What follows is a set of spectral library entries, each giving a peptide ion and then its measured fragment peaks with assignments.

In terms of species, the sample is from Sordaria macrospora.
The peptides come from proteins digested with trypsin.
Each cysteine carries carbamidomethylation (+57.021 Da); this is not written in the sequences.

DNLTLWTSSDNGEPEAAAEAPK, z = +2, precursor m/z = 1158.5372
<peaks>
159.088 ... 7.4;
230.077 ... 30.8 = b2;
244.166 ... 33.5 = y2;
298.140 ... 8.4 = internal PEA;
300.170 ... 5.6 = internal LW;
311.171 ... 5.8;
315.203 ... 18.1 = y3;
343.161 ... 22.3 = b3;
408.189 ... 5.4;
409.172 ... 21.2;
426.198 ... 66.3 = b4-H2O;
444.201 ... 23.8;
446.272 ... 6.2;
494.262 ... 5.5;
515.284 ... 27.5 = y5;
522.256 ... 13.9;
539.283 ... 40.9 = b5-H2O;
557.290 ... 14.3 = b5;
569.256 ... 9.1 = internal PEAAAE;
586.322 ... 15.9 = y6;
640.297 ... 15.9;
657.358 ... 13.6 = y7;
726.352 ... 16.0 = b6-NH3;
743.374 ... 16.6 = b6;
844.425 ... 7.6 = b7;
883.452 ... 100.0 = y9;
1069.516 ... 24.3 = y11;
1183.559 ... 12.3 = y12;
1184.553 ... 13.7 = y12 iso1;
1298.591 ... 11.1 = y13;
1299.576 ... 11.0;
1385.619 ... 28.2 = y14;
1423.557 ... 8.6;
1472.646 ... 42.0 = y15;
1573.697 ... 60.5 = y16;
1742.721 ... 10.0;
1759.803 ... 15.9;
1760.771 ... 56.9;
1761.744 ... 6.9;
1872.849 ... 11.9 = b18
</peaks>
Conf.: 99%

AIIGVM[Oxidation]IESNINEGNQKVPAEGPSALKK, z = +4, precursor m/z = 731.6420
<peaks>
228.134 ... 4.4 = internal NI;
233.132 ... 6.6;
275.206 ... 2.6 = y2;
298.140 ... 3.1 = internal PAE;
298.214 ... 4.8 = b3;
304.132 ... 10.2 = internal GVM[Oxidation];
341.219 ... 4.1;
350.722 ... 2.7 = y7(2+);
355.234 ... 5.1 = b4;
390.168 ... 2.7 = internal M[Oxidation]IE;
417.218 ... 5.5 = internal IGVM[Oxidation];
527.291 ... 3.2;
530.306 ... 2.2;
601.336 ... 6.3 = b6;
643.409 ... 4.5 = y6;
659.340 ... 2.5;
700.443 ... 14.6 = y7;
748.348 ... 4.0;
770.372 ... 5.1;
818.415 ... 2.8;
829.477 ... 7.5 = y8;
843.409 ... 2.5;
851.460 ... 5.3;
869.453 ... 4.2;
875.454 ... 2.3 = y17-NH3(2+);
900.504 ... 3.5 = y9;
980.530 ... 2.6 = y10-NH3;
997.566 ... 100.0 = y10;
1041.046 ... 4.3 = y20(2+);
1041.558 ... 8.3;
1045.533 ... 2.2;
1048.435 ... 4.3;
1096.645 ... 10.1 = y11;
1162.117 ... 2.9 = y22(2+);
1162.609 ... 6.2 = y22(2+) iso1;
1523.846 ... 13.2 = y15;
1652.903 ... 6.6 = y16;
1766.940 ... 33.9 = y17;
2064.037 ... 4.3 = y20-NH3;
2210.111 ... 18.0 = y21
</peaks>
Conf.: 99%

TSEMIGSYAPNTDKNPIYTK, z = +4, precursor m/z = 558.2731
<peaks>
161.092 ... 9.6 = a2;
171.076 ... 9.9 = b2-H2O;
189.088 ... 14.2 = b2;
212.103 ... 11.9 = internal PN;
217.082 ... 10.0 = internal SE;
223.107 ... 9.2;
248.160 ... 26.9 = y2;
249.160 ... 9.1;
290.114 ... 7.3;
300.118 ... 20.4 = b3-H2O;
301.822 ... 12.9;
318.130 ... 28.7 = b3;
371.240 ... 6.5;
411.223 ... 26.4 = y3;
428.178 ... 8.3 = internal PNTD;
431.157 ... 7.9 = b4-H2O;
449.170 ... 17.2 = b4;
484.322 ... 10.7;
556.271 ... 10.0 = internal PNTDK;
621.360 ... 29.2 = y5;
652.303 ... 7.8;
670.306 ... 10.3;
688.296 ... 11.1 = b7-H2O;
692.406 ... 7.4;
695.314 ... 8.8;
709.468 ... 25.6;
735.403 ... 11.8 = y6;
794.934 ... 11.0;
838.392 ... 8.1;
839.397 ... 19.2;
863.493 ... 7.7 = y7;
894.968 ... 7.3;
978.520 ... 10.0 = y8;
1043.508 ... 8.3;
1079.570 ... 17.3 = y9;
1193.585 ... 9.3;
1272.642 ... 13.3;
1290.668 ... 100.0 = y11;
1361.709 ... 26.1 = y12;
1875.965 ... 18.0
</peaks>
Conf.: 99%

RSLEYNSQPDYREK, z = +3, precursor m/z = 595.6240
<peaks>
129.102 ... 6.5 = y1-H2O;
130.086 ... 2.4 = y1-NH3;
136.075 ... 15.0 = imm Y;
138.055 ... 3.9;
147.113 ... 2.9 = y1;
202.082 ... 1.8 = internal NS;
207.112 ... 3.3;
213.087 ... 1.6 = internal PD;
216.098 ... 3.1 = internal SQ;
278.113 ... 4.3 = internal YN;
347.135 ... 1.9;
357.224 ... 6.1 = b3;
425.213 ... 3.1;
425.706 ... 4.0 = b7(2+);
458.272 ... 1.9 = a4;
467.223 ... 4.9;
486.266 ... 37.8 = b4;
532.247 ... 1.9 = internal PDYR;
578.283 ... 1.6;
621.334 ... 4.1 = a5;
631.311 ... 1.9;
649.329 ... 28.9 = b5;
679.301 ... 7.3;
710.351 ... 9.2 = y5;
735.380 ... 1.9 = a6;
746.337 ... 1.8;
763.372 ... 32.5 = b6;
789.382 ... 2.8 = y6-H2O;
790.365 ... 3.3 = y6-NH3;
793.393 ... 3.7;
807.399 ... 100.0 = y6;
822.405 ... 5.0 = a7;
832.394 ... 14.6 = b7-H2O;
833.382 ... 1.9 = b7-NH3;
850.406 ... 19.5 = b7;
867.420 ... 1.6;
918.428 ... 5.2 = y7-NH3;
950.456 ... 6.2;
978.457 ... 11.1 = b8;
1022.481 ... 3.6 = y8
</peaks>
Conf.: 99%